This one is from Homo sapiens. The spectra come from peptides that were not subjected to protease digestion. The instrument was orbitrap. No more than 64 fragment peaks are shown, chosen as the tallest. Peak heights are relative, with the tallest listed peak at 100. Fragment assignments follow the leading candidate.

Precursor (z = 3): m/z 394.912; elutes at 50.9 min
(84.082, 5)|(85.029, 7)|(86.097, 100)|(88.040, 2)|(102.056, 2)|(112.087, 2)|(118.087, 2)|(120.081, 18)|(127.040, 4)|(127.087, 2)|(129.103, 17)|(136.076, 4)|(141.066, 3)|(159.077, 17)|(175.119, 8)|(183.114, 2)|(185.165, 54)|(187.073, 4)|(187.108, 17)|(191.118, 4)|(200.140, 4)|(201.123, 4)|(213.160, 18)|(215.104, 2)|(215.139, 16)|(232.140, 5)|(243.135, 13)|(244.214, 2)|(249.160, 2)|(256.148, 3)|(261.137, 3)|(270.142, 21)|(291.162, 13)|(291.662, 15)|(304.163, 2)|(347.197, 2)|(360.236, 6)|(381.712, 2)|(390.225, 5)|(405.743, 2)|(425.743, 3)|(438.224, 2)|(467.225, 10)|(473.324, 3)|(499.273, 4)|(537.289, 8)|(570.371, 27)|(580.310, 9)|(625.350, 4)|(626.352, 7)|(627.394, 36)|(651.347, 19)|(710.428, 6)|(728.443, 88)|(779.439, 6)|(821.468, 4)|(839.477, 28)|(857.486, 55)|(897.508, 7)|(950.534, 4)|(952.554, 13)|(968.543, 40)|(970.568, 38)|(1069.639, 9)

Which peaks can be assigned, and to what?
y1+ +R	175.119
y2+ +G	232.140
y3+ +K	360.236
y4+ +L	473.324
y5+ +P	570.371
y6+ +G	627.394
y7+ +T	728.443
y8+ +E	857.486
y9+ +I	970.568
y10+ +V	1069.639
b2+ +IV	213.160
y7-H2O+	710.428
y8-H2O+	839.477
y9-H2O+	952.554
a2+	185.165
internal TG-H2O	141.066
internal TG	159.077
internal IE-CO	215.139
internal IE	243.135
immonium K-NH3	84.082
immonium L/I	86.097
immonium E	102.056
immonium R-NH3	112.087

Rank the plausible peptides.
#1 IVIETGPLKGR | 99%
Likely co-fragmented peptide: DAFAKAIYER (3+), giving b2+ 187.073, y2+ 304.163, y3+ 467.225, y4+ 580.310, y5+ 651.347, y6+ 779.439